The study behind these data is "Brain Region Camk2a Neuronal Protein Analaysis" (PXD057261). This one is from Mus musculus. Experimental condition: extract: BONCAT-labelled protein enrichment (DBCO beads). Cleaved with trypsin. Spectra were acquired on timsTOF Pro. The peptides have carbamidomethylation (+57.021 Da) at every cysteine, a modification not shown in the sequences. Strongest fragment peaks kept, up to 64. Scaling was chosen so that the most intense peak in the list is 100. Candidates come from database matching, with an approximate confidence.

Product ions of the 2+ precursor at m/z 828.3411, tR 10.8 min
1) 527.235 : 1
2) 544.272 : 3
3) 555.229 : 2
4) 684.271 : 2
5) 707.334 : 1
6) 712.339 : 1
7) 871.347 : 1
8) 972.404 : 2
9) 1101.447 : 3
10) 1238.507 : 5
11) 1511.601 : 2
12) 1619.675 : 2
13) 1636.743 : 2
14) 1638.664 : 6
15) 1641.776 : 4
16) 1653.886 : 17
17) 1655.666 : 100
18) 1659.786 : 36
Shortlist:
1) GSSWHETCFTCQR (90%)
Modified residues: only the fixed ones
Calculated mass: 1654.6617 Da
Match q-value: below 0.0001
Measured neutral mass: 1654.668 Da
Residues whose order the peaks leave open: G1-S2, S3-W4, C8-R13
Annotation:
- a5+, 527.235
- b5+, 555.229
- b6+, 684.271
- y6+, 871.347
- y7+, 972.404
- y8+, 1101.447
- y9+, 1238.507
- y11+, 1511.601
- parent+, 1655.666